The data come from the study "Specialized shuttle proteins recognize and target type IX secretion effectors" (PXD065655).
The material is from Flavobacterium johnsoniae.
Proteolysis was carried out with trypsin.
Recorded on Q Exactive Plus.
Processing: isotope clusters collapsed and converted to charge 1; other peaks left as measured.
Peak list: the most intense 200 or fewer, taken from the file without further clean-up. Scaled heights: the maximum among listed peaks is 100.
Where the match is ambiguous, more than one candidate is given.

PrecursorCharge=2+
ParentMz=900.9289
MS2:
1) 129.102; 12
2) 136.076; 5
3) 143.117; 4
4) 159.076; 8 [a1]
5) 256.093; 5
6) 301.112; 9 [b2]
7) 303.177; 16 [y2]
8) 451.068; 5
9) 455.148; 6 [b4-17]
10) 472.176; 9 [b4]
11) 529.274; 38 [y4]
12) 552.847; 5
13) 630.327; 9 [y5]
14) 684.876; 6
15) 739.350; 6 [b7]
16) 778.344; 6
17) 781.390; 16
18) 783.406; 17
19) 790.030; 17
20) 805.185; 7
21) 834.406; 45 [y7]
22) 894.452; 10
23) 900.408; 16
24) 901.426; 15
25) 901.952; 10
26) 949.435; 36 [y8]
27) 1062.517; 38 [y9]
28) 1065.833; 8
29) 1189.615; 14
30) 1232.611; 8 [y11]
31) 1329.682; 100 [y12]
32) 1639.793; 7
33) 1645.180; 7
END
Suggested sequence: [Carbamidomethyl]-ENGNPGLIDGFTPEQR
Est. probability: 50%
Could also be: E[Carbamidomethyl]NGNPGLIDGFTPEQR 25%; another sequence or form 25%
Localization is not certain.